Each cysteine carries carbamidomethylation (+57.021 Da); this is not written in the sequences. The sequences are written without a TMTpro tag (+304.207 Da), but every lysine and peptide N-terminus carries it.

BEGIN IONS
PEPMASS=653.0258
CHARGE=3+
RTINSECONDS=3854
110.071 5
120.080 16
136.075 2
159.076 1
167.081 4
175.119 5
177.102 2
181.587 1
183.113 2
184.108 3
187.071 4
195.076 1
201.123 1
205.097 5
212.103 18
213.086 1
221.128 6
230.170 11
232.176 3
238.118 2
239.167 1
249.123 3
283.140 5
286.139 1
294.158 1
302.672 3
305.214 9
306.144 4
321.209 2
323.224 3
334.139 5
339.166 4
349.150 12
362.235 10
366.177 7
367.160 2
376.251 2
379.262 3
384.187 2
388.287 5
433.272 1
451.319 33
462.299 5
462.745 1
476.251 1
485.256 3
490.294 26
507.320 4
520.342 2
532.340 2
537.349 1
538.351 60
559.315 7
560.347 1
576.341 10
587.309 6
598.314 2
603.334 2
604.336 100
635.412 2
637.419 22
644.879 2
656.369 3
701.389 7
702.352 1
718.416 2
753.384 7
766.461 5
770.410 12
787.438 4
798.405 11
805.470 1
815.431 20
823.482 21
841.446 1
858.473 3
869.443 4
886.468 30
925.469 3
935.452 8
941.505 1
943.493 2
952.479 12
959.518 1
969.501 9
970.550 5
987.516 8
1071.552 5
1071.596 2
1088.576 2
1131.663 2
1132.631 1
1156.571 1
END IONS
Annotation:
m/z 604.34: b3
m/z 538.35: y2
m/z 451.32: y1
m/z 886.47: b6
m/z 490.29: b2
m/z 637.42: y3
m/z 823.48: y5
m/z 815.43: b5
m/z 212.10: int NP
m/z 120.08: imm(F)
m/z 576.34: a3
m/z 362.24: b1
m/z 305.21: intact tag
m/z 969.50: b7-18
m/z 987.52: b7
m/z 701.39: b4
m/z 587.31: b3-17
m/z 221.13: int TF-28
m/z 970.55: y6
m/z 334.14: int FGE
m/z 205.10: int FG
m/z 462.30: a2
m/z 766.46: y4
m/z 283.14: int PNA
m/z 306.14: int TFG
m/z 869.44: b6-17
m/z 787.44: a5
m/z 187.07: int GE
m/z 249.12: int TF
m/z 858.47: a6
m/z 184.11: int NP-28
m/z 1071.60: y7
m/z 177.10: int FG-28
m/z 520.34: y2-18
m/z 384.19: int PNAT
m/z 286.14: int GEV
m/z 159.08: int GE-28
m/z 805.47: y5-18
m/z 959.52: a7
Matches: {"GQNPNATFGEVSK": 0.99}
Calculated monoisotopic mass: 1956.0562 Da
Precursor mass error: -0.3 ppm
Bonds covered: 12 of 12
Observed mass: 1956.056 Da
Residues whose order the peaks leave open: none

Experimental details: Species of origin: Mus musculus. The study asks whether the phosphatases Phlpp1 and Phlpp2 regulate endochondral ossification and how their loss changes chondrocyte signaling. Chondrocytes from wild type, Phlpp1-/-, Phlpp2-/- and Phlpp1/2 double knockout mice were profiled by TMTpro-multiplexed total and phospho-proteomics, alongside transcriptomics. Proteolytic enzyme: trypsin. The measurements were made on Orbitrap Fusion Lumos.